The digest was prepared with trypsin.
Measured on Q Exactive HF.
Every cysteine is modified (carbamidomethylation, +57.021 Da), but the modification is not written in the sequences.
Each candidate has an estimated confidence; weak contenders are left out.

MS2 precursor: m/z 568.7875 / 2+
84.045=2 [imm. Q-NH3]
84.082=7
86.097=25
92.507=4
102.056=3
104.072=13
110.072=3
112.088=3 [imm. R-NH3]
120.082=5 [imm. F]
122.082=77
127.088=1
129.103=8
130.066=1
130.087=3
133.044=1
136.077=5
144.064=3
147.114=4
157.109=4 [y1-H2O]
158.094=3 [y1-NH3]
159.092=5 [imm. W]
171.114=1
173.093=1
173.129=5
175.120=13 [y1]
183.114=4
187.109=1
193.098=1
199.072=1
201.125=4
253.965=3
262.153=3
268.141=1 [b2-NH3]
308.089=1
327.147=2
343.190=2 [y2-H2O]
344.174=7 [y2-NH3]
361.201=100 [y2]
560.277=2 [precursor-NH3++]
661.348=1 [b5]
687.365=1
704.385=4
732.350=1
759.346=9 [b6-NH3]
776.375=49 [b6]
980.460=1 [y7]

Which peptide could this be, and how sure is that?
RQQFTDWR
Reliability: 0.98

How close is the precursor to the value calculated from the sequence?
+7.2 ppm, based on a calculated m/z of 568.7834.

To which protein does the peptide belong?
Secreted protein, putative (8051706, B7P1X2, Ixodes scapularis), residues 25 to 32.

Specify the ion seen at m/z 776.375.
m/z 776.375 is due to b6, that is, the first 6 residues (RQQFTD), charge 1+.